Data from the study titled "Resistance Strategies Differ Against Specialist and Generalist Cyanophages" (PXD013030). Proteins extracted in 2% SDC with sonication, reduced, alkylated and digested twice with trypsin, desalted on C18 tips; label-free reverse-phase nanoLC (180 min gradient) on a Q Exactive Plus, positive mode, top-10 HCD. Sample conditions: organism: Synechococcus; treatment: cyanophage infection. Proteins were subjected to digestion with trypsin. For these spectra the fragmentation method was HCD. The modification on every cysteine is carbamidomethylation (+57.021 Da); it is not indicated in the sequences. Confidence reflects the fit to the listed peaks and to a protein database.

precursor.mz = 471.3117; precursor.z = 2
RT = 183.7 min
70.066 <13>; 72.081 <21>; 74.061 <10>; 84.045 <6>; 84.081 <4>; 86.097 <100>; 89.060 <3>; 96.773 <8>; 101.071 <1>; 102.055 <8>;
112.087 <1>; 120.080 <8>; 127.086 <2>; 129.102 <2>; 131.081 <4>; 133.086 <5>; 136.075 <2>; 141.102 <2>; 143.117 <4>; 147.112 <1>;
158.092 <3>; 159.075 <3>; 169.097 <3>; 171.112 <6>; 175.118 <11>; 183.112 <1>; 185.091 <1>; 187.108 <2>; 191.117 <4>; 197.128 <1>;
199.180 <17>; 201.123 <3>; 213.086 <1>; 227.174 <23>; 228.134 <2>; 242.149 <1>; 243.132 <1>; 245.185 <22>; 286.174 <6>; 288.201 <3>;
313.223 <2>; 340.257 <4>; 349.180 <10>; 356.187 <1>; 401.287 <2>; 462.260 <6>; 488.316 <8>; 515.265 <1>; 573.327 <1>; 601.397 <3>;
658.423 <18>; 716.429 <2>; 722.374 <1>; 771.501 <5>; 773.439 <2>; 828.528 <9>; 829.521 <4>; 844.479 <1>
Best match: LGLGLSLIR
Match confidence: 99%
PTMs: none; Formula: C43H80N12O11; Mass error: +2.0 ppm; Matched intensity: 55%; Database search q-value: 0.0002; Observed mass: 940.609 Da; Residues whose order the peaks leave open: none
What each peak is: imm. L/I = 86.097 | imm. R-NH3 = 112.087 | a(2) = 143.117 | y(1)-NH3 = 158.092 | b(2) = 171.112 | y(1) = 175.118 | int(LS-H2O) = 183.112 | int(LI-CO) = 199.180 | int(LS) = 201.123 | int(LI) = 227.174 | int(GLG) = 228.134 | y(2) = 288.201 | y(3) = 401.287 | y(4) = 488.316 | y(5) = 601.397 | y(6) = 658.423 | y(7) = 771.501 | y(8) = 828.528